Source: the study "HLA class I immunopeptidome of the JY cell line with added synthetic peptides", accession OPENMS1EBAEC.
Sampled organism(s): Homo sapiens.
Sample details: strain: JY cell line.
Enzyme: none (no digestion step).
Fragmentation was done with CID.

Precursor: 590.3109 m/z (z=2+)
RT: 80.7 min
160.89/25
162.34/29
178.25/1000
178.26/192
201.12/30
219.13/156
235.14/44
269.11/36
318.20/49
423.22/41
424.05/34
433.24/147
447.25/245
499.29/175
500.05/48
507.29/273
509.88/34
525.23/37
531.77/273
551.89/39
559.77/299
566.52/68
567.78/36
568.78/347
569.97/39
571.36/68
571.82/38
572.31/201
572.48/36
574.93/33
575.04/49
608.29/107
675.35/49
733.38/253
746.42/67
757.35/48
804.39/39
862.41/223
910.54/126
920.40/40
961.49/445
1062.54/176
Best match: YVLEDLEVTV
Estimated confidence: confident, 99%
Next best: n/a
Modifications: none
Monoisotopic mass: 1178.6071 Da
Bonds covered: 5 of 9
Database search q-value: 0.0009
Assigned peaks: {"219.13": "y2", "318.20": "y3", "447.25": "y4", "675.35": "y6", "733.38": "b6", "862.41": "b7", "961.49": "b8", "1062.54": "b9", "201.12": "y2-H2O", "235.14": "a2"}